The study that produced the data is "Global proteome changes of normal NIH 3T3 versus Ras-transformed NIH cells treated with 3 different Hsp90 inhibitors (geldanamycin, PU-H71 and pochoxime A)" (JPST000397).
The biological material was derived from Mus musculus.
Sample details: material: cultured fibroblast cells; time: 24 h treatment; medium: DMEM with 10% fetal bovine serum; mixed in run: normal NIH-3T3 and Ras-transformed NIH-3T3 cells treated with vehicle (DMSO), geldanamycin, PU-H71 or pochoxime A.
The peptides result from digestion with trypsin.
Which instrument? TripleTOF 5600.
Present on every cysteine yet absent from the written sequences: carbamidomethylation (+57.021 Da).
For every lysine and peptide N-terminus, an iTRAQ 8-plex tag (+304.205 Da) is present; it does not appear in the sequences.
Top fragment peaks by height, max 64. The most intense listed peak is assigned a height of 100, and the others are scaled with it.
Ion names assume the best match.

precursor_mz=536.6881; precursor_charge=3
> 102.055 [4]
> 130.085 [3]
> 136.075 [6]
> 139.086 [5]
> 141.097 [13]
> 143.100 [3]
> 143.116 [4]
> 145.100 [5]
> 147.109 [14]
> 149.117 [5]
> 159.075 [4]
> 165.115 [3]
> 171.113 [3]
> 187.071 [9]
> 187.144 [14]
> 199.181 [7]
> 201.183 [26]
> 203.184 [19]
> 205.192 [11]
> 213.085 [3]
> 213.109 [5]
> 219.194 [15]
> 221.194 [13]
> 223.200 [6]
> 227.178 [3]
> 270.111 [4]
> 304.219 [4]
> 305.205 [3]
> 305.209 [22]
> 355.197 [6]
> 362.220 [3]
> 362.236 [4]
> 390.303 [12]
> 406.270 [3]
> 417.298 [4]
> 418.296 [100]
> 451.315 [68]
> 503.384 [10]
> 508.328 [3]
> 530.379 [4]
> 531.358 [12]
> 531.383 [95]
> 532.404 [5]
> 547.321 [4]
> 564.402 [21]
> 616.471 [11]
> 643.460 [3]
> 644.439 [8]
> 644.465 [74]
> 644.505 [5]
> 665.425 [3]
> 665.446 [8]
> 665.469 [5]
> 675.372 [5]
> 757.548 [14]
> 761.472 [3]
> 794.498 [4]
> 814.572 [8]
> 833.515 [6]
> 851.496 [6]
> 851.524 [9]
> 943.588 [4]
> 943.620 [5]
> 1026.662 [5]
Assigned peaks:
451.32 → y1
564.40 → y2
665.45 → y3
794.50 → y4
851.52 → y5
418.30 → b1
531.38 → b2
644.47 → b3
757.55 → b4
814.57 → b5
943.62 → b6
833.52 → y5-H2O
1026.66 → b7-H2O
390.30 → a1
503.38 → a2
616.47 → a3
159.08 → int. GE-CO
171.11 → int. IG
187.07 → int. GE
102.06 → imm(E)
Rank 1: LILIGETIK, high
PTMs: only the fixed ones
Intensity explained: 61%